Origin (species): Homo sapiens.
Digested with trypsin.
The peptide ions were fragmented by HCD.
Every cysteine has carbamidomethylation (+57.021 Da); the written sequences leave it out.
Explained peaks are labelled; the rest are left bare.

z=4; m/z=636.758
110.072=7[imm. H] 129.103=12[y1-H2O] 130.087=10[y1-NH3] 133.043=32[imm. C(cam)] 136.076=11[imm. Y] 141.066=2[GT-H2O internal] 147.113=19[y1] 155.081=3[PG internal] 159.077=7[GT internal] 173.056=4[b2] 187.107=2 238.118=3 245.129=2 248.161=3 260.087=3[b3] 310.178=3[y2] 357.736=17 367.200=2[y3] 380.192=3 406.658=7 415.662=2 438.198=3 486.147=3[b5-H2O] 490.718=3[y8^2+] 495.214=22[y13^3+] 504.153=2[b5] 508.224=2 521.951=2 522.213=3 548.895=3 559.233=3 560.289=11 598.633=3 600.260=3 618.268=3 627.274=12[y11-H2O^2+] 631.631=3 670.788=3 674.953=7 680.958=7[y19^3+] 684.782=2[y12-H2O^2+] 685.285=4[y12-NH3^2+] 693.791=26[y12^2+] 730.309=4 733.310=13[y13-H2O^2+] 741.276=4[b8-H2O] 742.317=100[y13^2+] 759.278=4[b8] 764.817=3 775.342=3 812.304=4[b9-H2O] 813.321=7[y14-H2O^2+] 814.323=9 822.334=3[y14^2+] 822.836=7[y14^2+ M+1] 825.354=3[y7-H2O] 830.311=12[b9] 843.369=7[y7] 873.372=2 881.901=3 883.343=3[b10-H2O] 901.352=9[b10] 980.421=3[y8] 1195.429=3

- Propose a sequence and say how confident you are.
  DGSDEPGTAACPN(+0.98)GSFHCTNTGYK
Chance of being right: 0.99

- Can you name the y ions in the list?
  y1, y2, y3, y7, y8, y12, y13, y14 and y19.